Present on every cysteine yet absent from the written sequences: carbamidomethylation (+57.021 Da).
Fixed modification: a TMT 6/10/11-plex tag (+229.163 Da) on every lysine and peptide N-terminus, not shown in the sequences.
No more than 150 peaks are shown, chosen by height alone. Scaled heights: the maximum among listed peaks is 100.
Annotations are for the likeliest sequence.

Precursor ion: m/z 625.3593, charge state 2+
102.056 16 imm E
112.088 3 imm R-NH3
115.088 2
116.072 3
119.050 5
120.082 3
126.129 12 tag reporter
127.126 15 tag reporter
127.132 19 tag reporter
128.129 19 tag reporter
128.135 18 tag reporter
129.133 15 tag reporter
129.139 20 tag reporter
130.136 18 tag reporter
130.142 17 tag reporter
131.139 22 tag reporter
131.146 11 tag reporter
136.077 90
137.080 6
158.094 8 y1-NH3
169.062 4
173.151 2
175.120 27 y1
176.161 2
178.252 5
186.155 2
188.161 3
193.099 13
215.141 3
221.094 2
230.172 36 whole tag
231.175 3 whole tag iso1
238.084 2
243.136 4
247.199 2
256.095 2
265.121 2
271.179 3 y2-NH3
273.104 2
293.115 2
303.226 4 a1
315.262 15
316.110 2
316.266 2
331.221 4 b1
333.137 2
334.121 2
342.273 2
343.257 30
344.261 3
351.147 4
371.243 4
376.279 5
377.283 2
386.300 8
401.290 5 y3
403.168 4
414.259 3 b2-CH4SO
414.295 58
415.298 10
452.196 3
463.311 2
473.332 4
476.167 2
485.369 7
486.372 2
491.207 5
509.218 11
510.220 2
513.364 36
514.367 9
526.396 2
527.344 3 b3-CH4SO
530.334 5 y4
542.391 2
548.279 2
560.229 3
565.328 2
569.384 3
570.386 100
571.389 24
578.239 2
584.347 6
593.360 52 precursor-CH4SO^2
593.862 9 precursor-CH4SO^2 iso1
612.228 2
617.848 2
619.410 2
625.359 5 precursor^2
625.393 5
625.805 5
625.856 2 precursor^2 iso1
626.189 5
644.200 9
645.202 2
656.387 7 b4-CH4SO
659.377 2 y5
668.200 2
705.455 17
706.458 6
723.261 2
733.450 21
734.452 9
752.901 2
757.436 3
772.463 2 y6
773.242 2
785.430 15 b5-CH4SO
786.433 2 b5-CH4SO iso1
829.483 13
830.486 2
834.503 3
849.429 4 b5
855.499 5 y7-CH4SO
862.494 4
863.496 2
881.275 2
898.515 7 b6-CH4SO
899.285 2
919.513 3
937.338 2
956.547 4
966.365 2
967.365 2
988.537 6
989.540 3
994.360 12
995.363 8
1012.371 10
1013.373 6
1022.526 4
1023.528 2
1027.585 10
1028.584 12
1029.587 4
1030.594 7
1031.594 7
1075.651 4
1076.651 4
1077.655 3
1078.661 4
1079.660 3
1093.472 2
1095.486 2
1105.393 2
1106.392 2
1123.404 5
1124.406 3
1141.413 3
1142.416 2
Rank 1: TM(+15.99)IEELIR
Certainty: high
Molecular formula: C51[13C]4H97N12[15N]O17S | Calculated monoisotopic mass: 1248.6951 Da | Explained intensity: 34% | Backbone bonds with an ion: 6 of 7 | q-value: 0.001 | Source protein: GCN5-related N-acetyltransferase (Dhaf_2686, B8FWA0) | Organism: Desulfitobacterium hafniense | Residues the ladder does not order: none

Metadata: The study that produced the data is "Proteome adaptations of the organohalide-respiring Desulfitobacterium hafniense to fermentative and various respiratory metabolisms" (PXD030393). The sample comes from Desulfitobacterium hafniense DCB-2. Recorded for this sample: strain: DCB-2; material: cells; extract: OFF-Gel peptide fraction; fraction: 02. Proteolysis was carried out with trypsin. MS/MS on Orbitrap Fusion Lumos, fragmentation by HCD.